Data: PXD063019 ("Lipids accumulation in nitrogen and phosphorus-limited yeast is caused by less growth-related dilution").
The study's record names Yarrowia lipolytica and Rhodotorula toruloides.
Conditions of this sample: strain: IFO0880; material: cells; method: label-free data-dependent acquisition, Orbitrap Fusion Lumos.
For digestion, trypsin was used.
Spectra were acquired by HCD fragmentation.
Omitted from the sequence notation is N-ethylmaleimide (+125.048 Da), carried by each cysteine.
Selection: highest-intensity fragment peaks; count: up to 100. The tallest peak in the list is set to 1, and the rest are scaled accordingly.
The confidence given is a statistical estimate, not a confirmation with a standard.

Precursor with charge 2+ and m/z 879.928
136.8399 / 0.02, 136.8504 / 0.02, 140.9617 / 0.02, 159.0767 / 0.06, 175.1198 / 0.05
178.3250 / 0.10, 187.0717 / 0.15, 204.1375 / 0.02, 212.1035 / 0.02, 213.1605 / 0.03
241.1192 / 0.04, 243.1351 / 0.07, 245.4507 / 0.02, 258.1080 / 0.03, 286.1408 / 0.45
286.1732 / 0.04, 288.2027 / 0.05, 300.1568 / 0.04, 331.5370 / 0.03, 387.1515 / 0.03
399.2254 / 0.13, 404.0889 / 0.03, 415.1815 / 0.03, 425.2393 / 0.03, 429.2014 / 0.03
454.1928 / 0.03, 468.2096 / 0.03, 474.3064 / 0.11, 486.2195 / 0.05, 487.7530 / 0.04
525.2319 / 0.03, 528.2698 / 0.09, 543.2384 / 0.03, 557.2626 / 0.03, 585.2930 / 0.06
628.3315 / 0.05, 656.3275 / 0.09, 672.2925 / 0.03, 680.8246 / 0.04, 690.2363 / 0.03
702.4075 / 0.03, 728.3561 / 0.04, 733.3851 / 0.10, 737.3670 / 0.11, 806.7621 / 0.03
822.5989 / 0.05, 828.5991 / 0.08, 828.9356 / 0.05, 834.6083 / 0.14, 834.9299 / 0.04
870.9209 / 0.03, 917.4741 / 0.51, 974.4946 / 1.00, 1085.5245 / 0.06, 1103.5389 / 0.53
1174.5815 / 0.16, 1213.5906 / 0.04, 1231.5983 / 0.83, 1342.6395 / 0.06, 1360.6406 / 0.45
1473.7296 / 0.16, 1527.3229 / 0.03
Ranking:
* DAVLEGAEGPSGSDSVLR (very high, 99%)
Calculated monoisotopic mass: 1757.8432 Da | Matched intensity: 83% | Backbone bonds with an ion: 12 of 17 | Order not shown by the fragments: D1-A2, P10-S11, G12-D14, S15-V16
Peak assignments: y(10) (974.49), y(13) (1231.60), y(11) (1103.54), y(9) (917.47), b(3) (286.14), y(14) (1360.64), y(15) (1473.73), y(12) (1174.58), b(2) (187.07), b(4) (399.23), y(4) (474.31), y(15) 2+ (737.37), y(7) (733.39), b(5) (528.27), b(7) (656.33), int LE (243.14), y(14)-H2O (1342.64), b(6) (585.29), y(11)-H2O (1085.52), a(2) (159.08), a(7) (628.33), y(2) (288.20), y(1) (175.12), int LEG (300.16), y(14) 2+ (680.82), y(15)-H2O 2+ (728.36), y(10) 2+ (487.75), y(13)-H2O (1213.59), precursor-H2O 2+ (870.92), int VL (213.16), int EGA (258.11), int EGAE (387.15)